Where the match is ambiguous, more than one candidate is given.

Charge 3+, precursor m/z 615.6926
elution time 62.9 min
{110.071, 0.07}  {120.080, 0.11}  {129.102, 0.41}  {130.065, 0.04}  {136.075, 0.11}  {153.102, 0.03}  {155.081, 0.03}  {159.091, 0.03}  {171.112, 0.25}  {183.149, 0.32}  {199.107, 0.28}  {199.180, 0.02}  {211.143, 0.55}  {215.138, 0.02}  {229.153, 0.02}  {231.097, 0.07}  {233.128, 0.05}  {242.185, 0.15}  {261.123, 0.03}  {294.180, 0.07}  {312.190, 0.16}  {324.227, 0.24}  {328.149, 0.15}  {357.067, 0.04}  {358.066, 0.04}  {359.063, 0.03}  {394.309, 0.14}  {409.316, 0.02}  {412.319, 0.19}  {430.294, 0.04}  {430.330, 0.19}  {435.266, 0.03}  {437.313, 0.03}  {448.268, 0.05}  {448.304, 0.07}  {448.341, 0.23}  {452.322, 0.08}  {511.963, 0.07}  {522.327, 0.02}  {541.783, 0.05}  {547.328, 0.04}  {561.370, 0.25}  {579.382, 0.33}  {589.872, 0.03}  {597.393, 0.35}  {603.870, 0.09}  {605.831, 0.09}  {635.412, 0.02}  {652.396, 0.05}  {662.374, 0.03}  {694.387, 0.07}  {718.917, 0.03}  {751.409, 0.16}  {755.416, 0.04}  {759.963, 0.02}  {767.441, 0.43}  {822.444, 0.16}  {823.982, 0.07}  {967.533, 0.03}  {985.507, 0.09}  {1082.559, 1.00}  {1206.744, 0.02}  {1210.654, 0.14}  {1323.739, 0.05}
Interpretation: TPLPLIKPYAGPRLPPD
Estimated confidence: 99%
Monoisotopic mass: 1844.0560 Da
Precursor error: -0.0 ppm
Backbone bonds with an ion: 12 of 16
Protein match: Transcription initiation factor TFIID subunit 9B (TAF9B, Q9HBM6)
Protein positions: 102-118
Precursor neutral mass: 1844.056 Da
Annotated peaks: imm(Y) = 136.075 | int(GP) = 155.081 | a2+ = 171.112 | int(PL-CO) = 183.149 | b2+ = 199.107 | int(PL) = 211.143 | y2+ = 231.097 | int(PY-CO) = 233.128 | int(IK) = 242.185 | int(PY) = 261.123 | b3-H2O+ = 294.180 | b3+ = 312.190 | int(LPL) = 324.227 | y3+ = 328.149 | int(LPLI) = 437.313 | int(PLIK) = 452.322 | y14+++ = 511.963 | b5+ = 522.327 | y10++ = 541.783 | y11++ = 605.831 | b6+ = 635.412 | y12++ = 662.374 | y6+ = 694.387 | y13++ = 718.917 | y7+ = 751.409 | y14++ = 767.441 | y8+ = 822.444 | y15++ = 823.982 | y9+ = 985.507 | y10+ = 1082.559 | y11+ = 1210.654 | y12+ = 1323.739

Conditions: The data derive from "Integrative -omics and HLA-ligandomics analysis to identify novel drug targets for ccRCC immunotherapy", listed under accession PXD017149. This one is from Homo sapiens. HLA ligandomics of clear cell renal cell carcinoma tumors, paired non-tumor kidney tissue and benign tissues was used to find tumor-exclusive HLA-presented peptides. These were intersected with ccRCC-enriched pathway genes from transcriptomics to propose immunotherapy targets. The sample: material: tumor tissue; clinical group: clear cell renal cell carcinoma; extract: HLA class II peptides (Tü39 and L243 immunoprecipitation). No protease digestion was performed before the peptides were measured. MS/MS on LTQ Orbitrap, fragmentation by HCD.